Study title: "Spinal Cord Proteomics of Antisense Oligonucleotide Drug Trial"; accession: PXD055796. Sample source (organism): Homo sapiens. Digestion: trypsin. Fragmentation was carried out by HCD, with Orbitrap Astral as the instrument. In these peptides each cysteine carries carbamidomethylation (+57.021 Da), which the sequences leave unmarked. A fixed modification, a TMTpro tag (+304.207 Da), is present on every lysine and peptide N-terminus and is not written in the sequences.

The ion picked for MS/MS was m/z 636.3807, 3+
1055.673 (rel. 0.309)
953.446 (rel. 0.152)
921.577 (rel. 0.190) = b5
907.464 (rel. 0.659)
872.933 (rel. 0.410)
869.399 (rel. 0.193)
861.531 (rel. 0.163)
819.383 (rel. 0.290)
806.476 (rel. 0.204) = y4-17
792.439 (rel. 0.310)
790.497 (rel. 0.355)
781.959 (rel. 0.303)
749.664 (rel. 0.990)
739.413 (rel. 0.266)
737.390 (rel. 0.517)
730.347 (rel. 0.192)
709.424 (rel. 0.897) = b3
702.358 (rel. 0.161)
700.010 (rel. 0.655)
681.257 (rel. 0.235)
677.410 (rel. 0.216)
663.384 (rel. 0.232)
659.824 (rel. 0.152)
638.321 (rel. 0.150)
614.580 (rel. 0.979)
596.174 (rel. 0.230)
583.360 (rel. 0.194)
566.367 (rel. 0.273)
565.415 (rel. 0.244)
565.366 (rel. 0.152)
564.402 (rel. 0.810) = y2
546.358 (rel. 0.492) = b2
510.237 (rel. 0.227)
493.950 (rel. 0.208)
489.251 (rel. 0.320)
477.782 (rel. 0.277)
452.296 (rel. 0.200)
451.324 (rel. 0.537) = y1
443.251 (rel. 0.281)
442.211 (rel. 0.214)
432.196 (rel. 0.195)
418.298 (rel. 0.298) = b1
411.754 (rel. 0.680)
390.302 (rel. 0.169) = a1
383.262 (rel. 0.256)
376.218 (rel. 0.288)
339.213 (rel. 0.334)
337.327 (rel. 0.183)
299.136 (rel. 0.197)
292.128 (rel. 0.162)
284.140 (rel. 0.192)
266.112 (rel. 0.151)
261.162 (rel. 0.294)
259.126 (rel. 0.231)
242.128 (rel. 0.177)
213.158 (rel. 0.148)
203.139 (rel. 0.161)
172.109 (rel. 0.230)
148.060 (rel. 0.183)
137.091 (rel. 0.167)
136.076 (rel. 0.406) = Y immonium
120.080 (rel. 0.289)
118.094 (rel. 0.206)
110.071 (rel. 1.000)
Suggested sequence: IQYLVYQMLK
ID confidence: high
Monoisotopic mass: 1906.1247 Da | Intensity explained: 20% | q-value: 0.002 | Organism: Homo sapiens | Stretches of unproven order: L4-V5, Y6-M8